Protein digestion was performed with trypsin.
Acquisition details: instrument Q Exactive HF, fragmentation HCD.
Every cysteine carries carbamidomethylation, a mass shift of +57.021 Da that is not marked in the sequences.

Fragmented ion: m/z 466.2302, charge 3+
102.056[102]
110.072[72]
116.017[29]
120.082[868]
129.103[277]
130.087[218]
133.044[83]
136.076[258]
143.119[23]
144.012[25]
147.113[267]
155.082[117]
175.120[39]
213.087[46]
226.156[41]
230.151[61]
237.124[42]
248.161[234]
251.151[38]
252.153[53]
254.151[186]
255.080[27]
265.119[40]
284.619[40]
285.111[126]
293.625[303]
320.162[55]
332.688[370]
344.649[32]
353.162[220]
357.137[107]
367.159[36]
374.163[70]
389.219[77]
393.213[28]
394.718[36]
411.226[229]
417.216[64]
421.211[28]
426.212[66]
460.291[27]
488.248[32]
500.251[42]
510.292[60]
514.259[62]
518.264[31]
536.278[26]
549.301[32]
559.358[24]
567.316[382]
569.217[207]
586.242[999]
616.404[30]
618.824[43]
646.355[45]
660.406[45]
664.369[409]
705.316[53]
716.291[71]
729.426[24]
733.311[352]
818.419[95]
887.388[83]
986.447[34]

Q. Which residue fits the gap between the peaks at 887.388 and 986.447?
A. gap=99.059; residue=valine (V); residue mass=99.068

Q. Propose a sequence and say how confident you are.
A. CGRPDFPGVYTK
Conf.: very high
Other possibilities: -

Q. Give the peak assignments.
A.
- imm(F), 120.082
- y1-H2O, 129.103
- y1-NH3, 130.087
- a1, 133.044
- imm(Y), 136.076
- y1, 147.113
- int. PG, 155.082
- int. PD, 213.087
- y2-H2O, 230.151
- int. YT-CO, 237.124
- y2, 248.161
- int. PGV, 254.151
- int. YT, 265.119
- b5-H2O++, 284.619
- b5-NH3++, 285.111
- b5++, 293.625
- int. GVY, 320.162
- y6++, 332.688
- b3-NH3, 357.137
- b6++, 367.159
- b3, 374.163
- y3-H2O, 393.213
- y3, 411.226
- int. PGVY, 417.216
- int. GVYT, 421.211
- int. GRPD, 426.212
- y4, 510.292
- int. PGVYT, 518.264
- y5-H2O, 549.301
- y5, 567.316
- b5-NH3, 569.217
- b5, 586.242
- y11++, 618.824
- y6-H2O, 646.355
- y6, 664.369
- a6, 705.316
- b6-NH3, 716.291
- b6, 733.311
- b8, 887.388
- b9, 986.447

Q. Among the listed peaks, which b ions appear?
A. b3, b5, b6, b8 and b9.